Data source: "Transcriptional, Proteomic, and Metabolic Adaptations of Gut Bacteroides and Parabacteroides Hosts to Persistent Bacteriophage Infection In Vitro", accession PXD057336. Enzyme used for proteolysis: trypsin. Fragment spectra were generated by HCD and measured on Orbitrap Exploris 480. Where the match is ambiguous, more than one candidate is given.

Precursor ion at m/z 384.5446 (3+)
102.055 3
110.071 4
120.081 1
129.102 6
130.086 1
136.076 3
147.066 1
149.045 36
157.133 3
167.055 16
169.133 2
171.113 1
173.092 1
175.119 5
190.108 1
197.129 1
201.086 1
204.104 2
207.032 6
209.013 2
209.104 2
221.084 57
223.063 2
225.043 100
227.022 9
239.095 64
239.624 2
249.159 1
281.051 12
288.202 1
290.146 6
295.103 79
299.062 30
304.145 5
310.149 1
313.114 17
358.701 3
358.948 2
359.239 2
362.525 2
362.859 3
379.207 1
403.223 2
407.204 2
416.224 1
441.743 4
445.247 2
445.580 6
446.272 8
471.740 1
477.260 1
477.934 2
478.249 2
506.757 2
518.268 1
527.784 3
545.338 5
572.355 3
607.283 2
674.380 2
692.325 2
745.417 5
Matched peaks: y1 at 175.119; y2 at 288.202; y3 at 359.239; y4 at 446.272; y5 at 545.338; y6 at 674.380; y7 at 745.417; y8^2+ at 441.743; y9^2+ at 477.260; y10^2+ at 527.784; b4 at 407.204; b4^2+ at 204.104; b5^2+ at 239.624; b6 at 607.283; b6^2+ at 304.145; a2 at 171.113; a4 at 379.207; Imm-E at 102.055; Imm-H at 110.071
Ranking:
1. PTAHAEVSAIR, 90%
PTMs: none; Elemental formula: C49H82N16O16; Precursor error: +2.2 ppm; Explained intensity: 11%; Cleavages seen: 10 of 10; Measured neutral mass: 1150.612 Da; Peptide ends: one end was not made by the enzyme